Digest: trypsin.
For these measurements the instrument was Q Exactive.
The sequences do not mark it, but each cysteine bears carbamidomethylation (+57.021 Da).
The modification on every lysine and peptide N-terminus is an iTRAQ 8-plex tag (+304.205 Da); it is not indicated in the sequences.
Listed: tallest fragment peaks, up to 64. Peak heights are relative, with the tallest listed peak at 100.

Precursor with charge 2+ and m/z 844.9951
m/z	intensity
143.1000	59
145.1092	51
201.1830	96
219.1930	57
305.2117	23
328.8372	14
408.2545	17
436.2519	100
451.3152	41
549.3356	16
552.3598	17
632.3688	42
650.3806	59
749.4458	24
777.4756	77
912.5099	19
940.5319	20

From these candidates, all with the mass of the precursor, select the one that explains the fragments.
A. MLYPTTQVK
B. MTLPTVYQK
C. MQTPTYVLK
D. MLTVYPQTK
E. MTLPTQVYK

Candidate D: MLTVYPQTK.

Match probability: 99%
Ion assignments:
y1: 451.3152
y2: 552.3598
y4: 777.4756
y5: 940.5319
b1: 436.2519
b2: 549.3356
b3: 650.3806
b4: 749.4458
b5: 912.5099
b3-H2O: 632.3688
a1: 408.2545
whole tag: 305.2117